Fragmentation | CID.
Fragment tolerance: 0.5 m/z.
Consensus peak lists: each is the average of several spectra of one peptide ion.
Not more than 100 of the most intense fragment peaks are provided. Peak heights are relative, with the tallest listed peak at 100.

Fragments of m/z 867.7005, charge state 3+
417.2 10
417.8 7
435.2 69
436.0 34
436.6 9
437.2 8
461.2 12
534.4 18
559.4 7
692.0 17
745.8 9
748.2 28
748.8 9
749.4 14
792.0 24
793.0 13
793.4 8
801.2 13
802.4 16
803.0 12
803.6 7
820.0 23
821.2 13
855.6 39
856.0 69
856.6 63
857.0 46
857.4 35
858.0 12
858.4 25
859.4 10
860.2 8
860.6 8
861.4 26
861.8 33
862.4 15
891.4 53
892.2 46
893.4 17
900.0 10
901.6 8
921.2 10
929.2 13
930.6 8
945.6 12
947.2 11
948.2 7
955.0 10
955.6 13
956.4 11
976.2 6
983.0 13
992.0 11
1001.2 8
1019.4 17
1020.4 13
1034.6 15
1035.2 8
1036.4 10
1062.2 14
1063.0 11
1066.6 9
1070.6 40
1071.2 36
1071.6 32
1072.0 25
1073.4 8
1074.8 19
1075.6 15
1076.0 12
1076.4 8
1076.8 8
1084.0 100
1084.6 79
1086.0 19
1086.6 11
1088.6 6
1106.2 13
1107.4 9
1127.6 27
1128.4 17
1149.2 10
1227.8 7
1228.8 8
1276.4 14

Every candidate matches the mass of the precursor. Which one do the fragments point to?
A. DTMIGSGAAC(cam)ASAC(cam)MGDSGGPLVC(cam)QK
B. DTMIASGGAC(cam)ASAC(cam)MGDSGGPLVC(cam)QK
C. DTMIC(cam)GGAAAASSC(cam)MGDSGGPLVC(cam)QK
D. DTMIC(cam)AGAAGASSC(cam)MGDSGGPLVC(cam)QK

Select D (DTMIC(cam)AGAAGASSC(cam)MGDSGGPLVC(cam)QK). Ion matches (b and y): 10 for A, 11 for B, 15 for C and 20 for D.

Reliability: very strong
Marked peaks:
y(3)-H2O: 417.2
y(3): 435.2
b(4): 461.2
y(4): 534.4
y(11)^2: 559.4
y(14)^2: 748.8
y(15)^2: 792.0
b(17)-H2O^2: 820.0
y(17)^2: 856.0
y(8): 858.4
y(8) 13C: 859.4
precursor-H2O^3: 861.8
b(9) or y(18)^2: 891.4
y(9): 945.6
y(20)^2: 955.6
b(11): 1019.4
b(11) 13C: 1020.4
b(22)^2: 1034.6
y(22)^2: 1071.2
b(23)^2: 1084.0
y(23)^2: 1127.6